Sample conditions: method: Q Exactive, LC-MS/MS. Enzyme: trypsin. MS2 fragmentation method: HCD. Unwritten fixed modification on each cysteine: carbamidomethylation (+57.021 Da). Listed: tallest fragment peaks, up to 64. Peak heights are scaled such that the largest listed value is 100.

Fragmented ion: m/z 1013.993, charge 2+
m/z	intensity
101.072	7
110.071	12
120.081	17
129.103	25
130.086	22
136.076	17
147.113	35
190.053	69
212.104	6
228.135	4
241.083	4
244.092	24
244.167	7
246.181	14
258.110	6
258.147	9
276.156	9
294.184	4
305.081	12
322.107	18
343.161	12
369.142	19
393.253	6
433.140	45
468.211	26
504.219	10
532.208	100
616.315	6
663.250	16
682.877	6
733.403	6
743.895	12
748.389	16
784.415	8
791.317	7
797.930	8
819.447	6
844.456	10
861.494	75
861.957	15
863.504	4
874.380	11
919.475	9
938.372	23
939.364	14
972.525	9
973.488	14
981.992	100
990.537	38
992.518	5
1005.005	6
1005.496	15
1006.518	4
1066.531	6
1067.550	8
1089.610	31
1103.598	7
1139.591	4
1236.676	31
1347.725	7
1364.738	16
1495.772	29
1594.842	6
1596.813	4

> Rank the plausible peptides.
[Acetyl]-M[Oxidation]DQVMQFVEPSRQFVK - 99%

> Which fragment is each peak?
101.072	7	immonium Q
110.071	12	unassigned
120.081	17	immonium F
129.103	25	y1-H2O
130.086	22	y1-NH3
136.076	17	unassigned
147.113	35	y1
190.053	69	b1
212.104	6	unassigned
228.135	4	int. QV
241.083	4	b2-CH4SO
244.092	24	int. DQ
244.167	7	unassigned
246.181	14	y2
258.110	6	unassigned
258.147	9	unassigned
276.156	9	unassigned
294.184	4	unassigned
305.081	12	b2
322.107	18	unassigned
343.161	12	int. DQV
369.142	19	b3-CH4SO
393.253	6	y3
433.140	45	b3
468.211	26	b4-CH4SO
504.219	10	unassigned
532.208	100	b4
616.315	6	unassigned
663.250	16	b5
682.877	6	y11++
733.403	6	unassigned
743.895	12	unassigned
748.389	16	y12++
784.415	8	unassigned
791.317	7	b6
797.930	8	y13++
819.447	6	unassigned
844.456	10	unassigned
861.494	75	y7
861.957	15	y14++
863.504	4	unassigned
874.380	11	b7-CH4SO
919.475	9	y15++
938.372	23	b7
939.364	14	unassigned
972.525	9	y8-H2O
973.488	14	unassigned
981.992	100	precursor-CH4SO++
990.537	38	y8
992.518	5	unassigned
1005.005	6	unassigned
1005.496	15	unassigned
1006.518	4	unassigned
1066.531	6	unassigned
1067.550	8	unassigned
1089.610	31	y9
1103.598	7	unassigned
1139.591	4	unassigned
1236.676	31	y10
1347.725	7	y11-NH3
1364.738	16	y11
1495.772	29	y12
1594.842	6	y13
1596.813	4	unassigned

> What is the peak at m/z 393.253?
Peak m/z 393.253 -> y3: the last 3 residues (FVK), charge 1+.

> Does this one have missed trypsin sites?
The peptide has 1, after R12.